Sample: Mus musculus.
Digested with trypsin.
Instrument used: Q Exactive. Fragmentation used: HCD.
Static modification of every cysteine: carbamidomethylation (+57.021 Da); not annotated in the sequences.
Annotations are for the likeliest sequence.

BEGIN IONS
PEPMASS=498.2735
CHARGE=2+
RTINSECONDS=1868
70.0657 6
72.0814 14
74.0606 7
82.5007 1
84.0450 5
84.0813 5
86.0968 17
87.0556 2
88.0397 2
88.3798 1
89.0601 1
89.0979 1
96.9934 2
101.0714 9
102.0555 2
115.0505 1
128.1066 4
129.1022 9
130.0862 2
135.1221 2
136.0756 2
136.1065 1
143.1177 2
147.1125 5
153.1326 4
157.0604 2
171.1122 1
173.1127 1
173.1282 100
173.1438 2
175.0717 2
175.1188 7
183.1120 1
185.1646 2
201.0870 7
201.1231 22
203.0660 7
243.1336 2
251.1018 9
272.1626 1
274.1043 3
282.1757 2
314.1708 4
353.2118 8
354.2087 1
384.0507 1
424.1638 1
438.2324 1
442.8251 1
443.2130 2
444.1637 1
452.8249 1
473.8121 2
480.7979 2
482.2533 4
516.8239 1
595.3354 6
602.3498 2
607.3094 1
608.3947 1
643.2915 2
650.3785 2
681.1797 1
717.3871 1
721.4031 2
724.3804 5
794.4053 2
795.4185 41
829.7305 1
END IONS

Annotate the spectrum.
{"imm. V": 72.0814, "a1+": 74.0606, "imm. E-H2O": 84.0450, "imm. L/I": 86.0968, "imm. E": 102.0555, "y1-H2O+": 135.1221, "y1-NH3+": 136.1065, "internal VA-CO": 143.1177, "y1+": 153.1326, "internal VA": 171.1122, "a2+": 173.1282, "b2-H2O+": 183.1120, "internal AE": 201.0870, "b2+": 201.1231, "internal EL": 243.1336, "b3+": 272.1626, "y2+": 282.1757, "internal AEL": 314.1708, "y3+": 353.2118, "internal AELE": 443.2130, "y4+": 482.2533, "y5+": 595.3354, "y6+": 724.3804, "y7+": 795.4185}

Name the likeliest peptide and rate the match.
- TVAELEAEK[Label:13C(6)]: confident

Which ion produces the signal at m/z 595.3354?
The identity of the m/z 595.3354 peak is y5+: the last 5 residues (LEAEK), charge 1+.